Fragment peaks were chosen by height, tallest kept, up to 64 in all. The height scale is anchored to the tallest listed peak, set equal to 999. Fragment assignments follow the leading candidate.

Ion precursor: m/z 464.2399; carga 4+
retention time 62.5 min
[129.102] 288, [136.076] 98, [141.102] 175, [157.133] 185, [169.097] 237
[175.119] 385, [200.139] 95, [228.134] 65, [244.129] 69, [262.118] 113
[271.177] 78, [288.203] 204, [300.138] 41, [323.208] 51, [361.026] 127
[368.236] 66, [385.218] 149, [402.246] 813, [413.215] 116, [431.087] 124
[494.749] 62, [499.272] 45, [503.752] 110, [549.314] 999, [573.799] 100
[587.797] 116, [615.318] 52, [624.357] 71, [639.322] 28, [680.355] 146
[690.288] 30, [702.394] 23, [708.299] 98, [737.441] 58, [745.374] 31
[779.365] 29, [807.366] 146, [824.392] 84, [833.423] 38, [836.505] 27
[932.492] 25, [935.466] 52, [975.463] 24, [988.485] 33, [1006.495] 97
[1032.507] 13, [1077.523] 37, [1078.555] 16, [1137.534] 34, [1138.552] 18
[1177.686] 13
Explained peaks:
  136.076 immonium Y
  141.102 AP-CO internal
  169.097 AP internal
  175.119 y1
  200.139 KA internal
  228.134 NI internal
  244.129 b2
  262.118 FN internal
  271.177 y2-NH3
  288.203 y2
  300.138 PAM internal
  385.218 y3-NH3
  402.246 y3
  494.749 b8-H2O++
  503.752 b8++
  549.314 y4
  587.797 b10++
  680.355 y5
  690.288 b5-H2O
  708.299 b5
  807.366 b6
  935.466 b7
  988.485 b8-H2O
  1006.495 b8
Peptide candidates:
1) KDWYDVKAPAMFNIR	very high, 99%
Elemental formula: C86H128N22O22S
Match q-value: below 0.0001
Observed mass: 1852.930 Da
Apparently also in the isolation window: AIPSLHGPLMVLNHVVR (4+, m/z 464.02): y5 624.357, y6 737.441, y7 836.505, y10 1177.686

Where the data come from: organism=Mus musculus. Recorded for this sample: material: nuclear extract; extract: GFP-trap immunoprecipitate. The peptides come from proteins digested with trypsin. Instrument = Q Exactive HF-X; fragmentation = HCD.